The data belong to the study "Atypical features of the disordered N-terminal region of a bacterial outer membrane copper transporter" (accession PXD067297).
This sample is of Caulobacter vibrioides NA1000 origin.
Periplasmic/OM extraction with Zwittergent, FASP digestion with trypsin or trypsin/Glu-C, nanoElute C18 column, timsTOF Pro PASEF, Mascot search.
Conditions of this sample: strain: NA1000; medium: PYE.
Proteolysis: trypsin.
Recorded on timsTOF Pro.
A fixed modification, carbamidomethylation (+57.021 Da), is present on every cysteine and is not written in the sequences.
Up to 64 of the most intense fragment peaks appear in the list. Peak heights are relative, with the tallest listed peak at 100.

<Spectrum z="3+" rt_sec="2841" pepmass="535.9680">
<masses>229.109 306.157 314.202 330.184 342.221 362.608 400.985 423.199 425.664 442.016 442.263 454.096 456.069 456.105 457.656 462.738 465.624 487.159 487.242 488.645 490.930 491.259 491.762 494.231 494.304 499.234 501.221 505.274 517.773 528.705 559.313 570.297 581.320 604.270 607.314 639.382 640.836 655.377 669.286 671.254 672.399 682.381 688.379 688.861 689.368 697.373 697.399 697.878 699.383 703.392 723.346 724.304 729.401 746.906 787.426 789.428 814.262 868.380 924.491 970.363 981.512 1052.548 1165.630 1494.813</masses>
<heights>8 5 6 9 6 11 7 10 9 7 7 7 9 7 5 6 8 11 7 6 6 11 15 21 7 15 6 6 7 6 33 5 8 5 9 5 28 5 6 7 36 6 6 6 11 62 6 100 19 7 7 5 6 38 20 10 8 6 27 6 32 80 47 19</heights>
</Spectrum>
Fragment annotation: {"y_5": 559.313, "y_6 +I": 672.399, "y_7 +D": 787.426, "y_8 +H": 924.491, "y_9 +G": 981.512, "y_9 2+": 491.259, "y_10 +A": 1052.548, "y_11 +L": 1165.630, "y_12 2+ +D": 640.836, "y_13 2+ +I": 697.373, "y_14 2+ +V": 746.906, "y_6-NH3": 655.377, "y_10-H2O 2+": 517.773, "y_13-H2O 2+": 688.379, "y_13-NH3 2+": 688.861, "internal GHDI": 423.199, "y_13 2+ M+1": 697.878}
Proposed sequence: LVIDLAGHDIGDVIR
Confidence: near certain, 99%
Modified residues: none
Molecular formula: C71H120N20O22
Monoisotopic mass: 1604.8886 Da
Error: -4.0 ppm
Intensity explained: 59%
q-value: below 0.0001
Taxon: Caulobacter vibrioides